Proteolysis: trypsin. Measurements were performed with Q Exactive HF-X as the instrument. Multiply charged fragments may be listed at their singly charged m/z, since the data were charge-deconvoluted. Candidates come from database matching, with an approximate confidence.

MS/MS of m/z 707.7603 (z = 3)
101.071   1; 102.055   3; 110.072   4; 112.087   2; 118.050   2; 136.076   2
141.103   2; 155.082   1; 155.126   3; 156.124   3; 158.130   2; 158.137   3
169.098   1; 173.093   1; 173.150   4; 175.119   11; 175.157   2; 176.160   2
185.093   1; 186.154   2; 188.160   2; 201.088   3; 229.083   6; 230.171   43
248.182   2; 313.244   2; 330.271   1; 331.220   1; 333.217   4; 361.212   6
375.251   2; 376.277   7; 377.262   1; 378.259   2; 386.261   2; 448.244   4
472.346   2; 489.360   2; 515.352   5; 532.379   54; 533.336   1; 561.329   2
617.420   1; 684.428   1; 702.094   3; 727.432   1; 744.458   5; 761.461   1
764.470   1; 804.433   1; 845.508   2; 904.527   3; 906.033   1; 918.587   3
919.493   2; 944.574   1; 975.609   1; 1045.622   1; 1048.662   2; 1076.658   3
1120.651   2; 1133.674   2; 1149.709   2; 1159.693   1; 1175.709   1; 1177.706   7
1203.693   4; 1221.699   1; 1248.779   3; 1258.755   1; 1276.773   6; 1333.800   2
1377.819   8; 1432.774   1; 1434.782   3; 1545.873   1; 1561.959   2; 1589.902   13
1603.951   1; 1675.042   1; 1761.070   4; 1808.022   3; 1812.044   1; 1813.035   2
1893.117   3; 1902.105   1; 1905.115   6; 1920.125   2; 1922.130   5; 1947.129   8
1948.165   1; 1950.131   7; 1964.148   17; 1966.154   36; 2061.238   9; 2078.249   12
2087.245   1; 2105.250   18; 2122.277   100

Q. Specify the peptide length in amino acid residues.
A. Number of residues: 13.

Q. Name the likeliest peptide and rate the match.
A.
1. [TMT6plex]-MSLK[TMT6plex]GTTVTPDK[TMT6plex]R: 99%

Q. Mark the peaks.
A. 112.087: imm(R-NH3), 175.119: y1, 230.171: intact tag, 333.217: a1, 361.212: b1, 448.244: b2, 515.352: y2-NH3, 532.379: y2, 533.336: a3, 561.329: b3, 702.094: p-NH3 3+, 727.432: y4-NH3, 744.458: y4, 845.508: y5, 918.587: b4, 944.574: y6, 975.609: b5, 1045.622: y7, 1048.662: a6, 1076.658: b6, 1149.709: a7, 1159.693: b7-H2O, 1177.706: b7, 1203.693: y9, 1248.779: a8, 1258.755: b8-H2O, 1276.773: b8, 1377.819: b9, 1589.902: b11, 1761.070: y12

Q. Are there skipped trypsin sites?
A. 2 (after K4 and K12).

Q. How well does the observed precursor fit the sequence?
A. Error -0.2 ppm vs. calculated m/z 707.7605.

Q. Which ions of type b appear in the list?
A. b1, b2, b3, b4, b5, b6, b7, b8, b9 and b11.

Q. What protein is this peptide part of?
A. Proteasomal ubiquitin receptor ADRM1 (ADRM1, Q16186), residues 31 to 43.